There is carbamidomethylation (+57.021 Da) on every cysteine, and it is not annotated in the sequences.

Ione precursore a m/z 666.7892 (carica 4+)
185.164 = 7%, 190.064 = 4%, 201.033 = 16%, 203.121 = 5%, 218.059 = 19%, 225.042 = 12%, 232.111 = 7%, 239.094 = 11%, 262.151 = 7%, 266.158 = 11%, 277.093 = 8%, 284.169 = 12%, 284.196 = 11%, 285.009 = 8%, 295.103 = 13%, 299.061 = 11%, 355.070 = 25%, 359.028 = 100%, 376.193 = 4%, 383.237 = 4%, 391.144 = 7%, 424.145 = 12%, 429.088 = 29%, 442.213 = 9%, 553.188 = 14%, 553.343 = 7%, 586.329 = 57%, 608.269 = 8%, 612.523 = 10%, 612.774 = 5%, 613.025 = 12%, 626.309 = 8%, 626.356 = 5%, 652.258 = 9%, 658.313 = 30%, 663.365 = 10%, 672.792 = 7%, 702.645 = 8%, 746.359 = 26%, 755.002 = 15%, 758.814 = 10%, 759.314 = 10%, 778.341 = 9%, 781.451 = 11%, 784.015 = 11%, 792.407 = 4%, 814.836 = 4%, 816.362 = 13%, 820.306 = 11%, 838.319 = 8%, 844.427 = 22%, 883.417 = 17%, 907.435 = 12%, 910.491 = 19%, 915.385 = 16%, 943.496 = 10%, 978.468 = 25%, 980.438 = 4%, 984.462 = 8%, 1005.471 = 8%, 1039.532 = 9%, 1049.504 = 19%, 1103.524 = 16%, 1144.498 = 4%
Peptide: GCPSGTFKANQGDEACTHCPINSR
Match confidence: high
Modified residues: only the fixed ones | Elemental formula: C106H166N36O39S3 | From protein: Ephrin type-B receptor 2 (EPHB2, P29323) | Organism: Homo sapiens | Residues the ladder does not order: G1-C2, G5-K8, A9-Q11, G12-D13, P20-I21, S23-R24
Fragment ions:
190.06	a2
218.06	b2
262.15	y2
376.19	y3
442.21	y7++
586.33	y5
608.27	y10++
612.52	y22++++
612.77	y22++++ iso1
613.03	y22++++ iso2
672.79	y11++
746.36	y6
755.00	y20+++
758.81	y13++
759.31	y13++ iso1
784.02	y21+++
816.36	y22+++
883.42	y7
915.39	y16++
984.46	y8
1144.50	y9

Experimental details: The sample under study is from Homo sapiens. For digestion, trypsin was used. Ions fragmented via HCD.